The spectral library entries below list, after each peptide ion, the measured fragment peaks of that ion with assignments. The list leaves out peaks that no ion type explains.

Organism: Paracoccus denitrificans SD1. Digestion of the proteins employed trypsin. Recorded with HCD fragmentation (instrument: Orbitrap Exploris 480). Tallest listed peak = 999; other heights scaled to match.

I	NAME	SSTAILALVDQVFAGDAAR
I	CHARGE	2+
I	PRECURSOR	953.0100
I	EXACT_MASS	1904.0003
mass/charge;Intensity;ion
175.119;153;y1
185.128;68;internal-AI
258.108;190;b3-H2O
276.118;64;b3
298.211;53;internal-AIL
317.192;320;y3
329.145;427;b4-H2O
347.156;593;b4
432.245;73;a5
442.232;248;b5-H2O
460.240;412;b5
489.241;216;y5
555.312;76;b6-H2O
560.278;227;y6
573.325;143;b6
626.349;290;b7-H2O
644.362;361;b7
707.347;464;y7
739.440;51;b8-H2O
757.442;58;b8
806.412;246;y8
934.474;377;y9
1049.498;983;y10
1148.573;920;y11
1261.653;999;y12
1332.694;823;y13
1445.774;668;y14
Probability correct: 99%

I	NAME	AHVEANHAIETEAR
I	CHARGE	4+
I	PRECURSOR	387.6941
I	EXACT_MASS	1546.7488
mass/charge;Intensity;ion
110.072;382;immonium H
158.092;70;y1-NH3
175.119;370;y1
181.109;71;a2
209.103;491;b2
229.130;37;y2-NH3
246.156;779;y2
308.172;72;b3
357.188;284;y3-H2O
375.197;333;y3
380.180;999;b7++
415.699;795;b8++
437.217;34;b4
472.240;147;b9++
476.246;168;y4
622.294;214;b6
Probability correct: 99%